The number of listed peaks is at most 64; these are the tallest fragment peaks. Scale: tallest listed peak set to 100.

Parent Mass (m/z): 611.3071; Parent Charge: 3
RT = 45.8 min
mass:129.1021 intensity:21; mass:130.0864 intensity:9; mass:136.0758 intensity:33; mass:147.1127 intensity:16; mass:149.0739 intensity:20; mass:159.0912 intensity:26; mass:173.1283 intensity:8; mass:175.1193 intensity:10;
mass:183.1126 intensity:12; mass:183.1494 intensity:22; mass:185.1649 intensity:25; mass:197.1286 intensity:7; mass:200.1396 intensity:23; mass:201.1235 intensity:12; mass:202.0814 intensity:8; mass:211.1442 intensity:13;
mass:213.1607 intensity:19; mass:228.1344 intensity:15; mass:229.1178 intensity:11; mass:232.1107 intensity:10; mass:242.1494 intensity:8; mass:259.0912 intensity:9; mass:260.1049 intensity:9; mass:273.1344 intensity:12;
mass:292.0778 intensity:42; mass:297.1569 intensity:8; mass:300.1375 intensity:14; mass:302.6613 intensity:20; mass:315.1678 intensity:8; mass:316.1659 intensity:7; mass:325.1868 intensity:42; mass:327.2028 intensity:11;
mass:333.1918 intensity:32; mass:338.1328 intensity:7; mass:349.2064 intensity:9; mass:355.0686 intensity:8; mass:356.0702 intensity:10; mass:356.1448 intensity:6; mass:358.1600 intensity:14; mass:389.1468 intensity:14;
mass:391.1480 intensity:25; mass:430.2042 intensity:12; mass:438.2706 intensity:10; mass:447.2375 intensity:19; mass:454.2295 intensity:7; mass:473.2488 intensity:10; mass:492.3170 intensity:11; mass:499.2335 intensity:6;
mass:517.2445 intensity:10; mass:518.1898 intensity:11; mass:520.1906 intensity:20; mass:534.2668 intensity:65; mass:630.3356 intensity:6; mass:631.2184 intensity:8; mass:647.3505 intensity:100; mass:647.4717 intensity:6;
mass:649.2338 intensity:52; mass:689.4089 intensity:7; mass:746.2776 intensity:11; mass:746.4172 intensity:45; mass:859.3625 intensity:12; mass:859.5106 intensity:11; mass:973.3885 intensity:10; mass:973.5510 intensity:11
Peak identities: y(1) +K = 147.1127 | y(2) +W = 333.1918 | y(3) +N = 447.2375 | y(4) +S = 534.2668 | y(5) +I = 647.3505 | y(6) +V = 746.4172 | y(7) +L = 859.5106 | y(8) +N = 973.5510 | b(2) +MC(+57.02) = 292.0778 | b(3) +V = 391.1480 | b(4) +E = 520.1906 | b(5) +E = 649.2338 | b(6) +P = 746.2776 | b(7) +L = 859.3625 | y(1)-H2O = 129.1021 | y(1)-NH3 = 130.0864 | y(2)-NH3 = 316.1659 | y(3)-NH3 = 430.2042 | y(4)-NH3 = 517.2445 | y(5)-NH3 = 630.3356 | y(5)-H2O^2+ = 315.1678 | b(5)-H2O = 631.2184 | int. IS-CO = 173.1283 | int. IS-H2O = 183.1126 | int. PL-CO = 183.1494 | int. LV-CO = 185.1649 | int. LN-CO = 200.1396 | int. IS = 201.1235 | int. SN = 202.0814 | int. PL = 211.1442 | int. LV = 213.1607 | int. LN = 228.1344 | int. VE = 229.1178 | int. C(+57.02)V-CO = 232.1107 | int. EE = 259.0912 | int. C(+57.02)V = 260.1049 | int. PLN = 325.1868 | int. NLV = 327.2028 | int. EEP-H2O = 338.1328 | int. EEP = 356.1448 | int. VEE = 358.1600 | int. C(+57.02)VE = 389.1468 | int. PLNL = 438.2706 | int. EPLN = 454.2295 | int. C(+57.02)VEE = 518.1898 | Imm-W = 159.0912
Possible identities:
1. MC(+57.02)VEEPLNLVISNWK: 99%
Modified residues: carbamidomethylation on C2
Chemical formula: C81H130N20O24S2
Calculated monoisotopic mass: 1830.9008 Da
Explained intensity: 81%
Bond coverage: 13 of 14
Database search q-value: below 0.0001
From protein: glutamine--tRNA ligase (EmuJ_000248300, A0A087W1R7)
Protein positions: 353-367
Organism: Echinococcus multilocularis
Neutral mass: 1830.899 Da

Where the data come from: The sample comes from Echinococcus multilocularis. Recorded for this sample: material: metacestode vesicle tissue; method: nanoLC C18, Q Exactive, data-dependent label-free. Proteins were digested with trypsin. For these spectra the fragmentation method was HCD.